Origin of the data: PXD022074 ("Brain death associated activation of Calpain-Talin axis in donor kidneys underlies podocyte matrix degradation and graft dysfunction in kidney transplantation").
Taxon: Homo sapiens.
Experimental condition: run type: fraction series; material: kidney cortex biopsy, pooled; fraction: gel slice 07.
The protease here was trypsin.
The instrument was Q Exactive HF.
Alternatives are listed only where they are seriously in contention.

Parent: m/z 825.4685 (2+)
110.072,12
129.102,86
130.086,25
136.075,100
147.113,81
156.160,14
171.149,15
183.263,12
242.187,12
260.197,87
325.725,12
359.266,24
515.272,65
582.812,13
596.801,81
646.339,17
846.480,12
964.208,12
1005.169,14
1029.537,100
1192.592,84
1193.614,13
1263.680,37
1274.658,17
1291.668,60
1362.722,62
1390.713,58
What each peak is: 147.113 -> y1 | 260.197 -> y2 | 359.266 -> y3 | 1029.537 -> b8 | 515.272 -> b8^2 | 1192.592 -> b9 | 596.801 -> b9^2 | 1291.668 -> b10 | 646.339 -> b10^2 | 129.102 -> y1-H2O | 130.086 -> y1-NH3 | 242.187 -> y2-H2O | 1274.658 -> b10-NH3 | 1263.680 -> a10 | 136.075 -> Imm-Y
Ranked matches:
1) QLRPLYEEYVVLK: fairly high, 90%
Mods: none
Calculated mass: 1648.9188 Da
Matched intensity: 78%
Backbone bonds with an ion: 5 of 12
Protein: Angiotensin-converting enzyme 2 (ACE2, Q9BYF1)
Position in protein: 175-187
Species: Homo sapiens
Neutral mass: 1648.922 Da
Stretches of unproven order: Q1-E8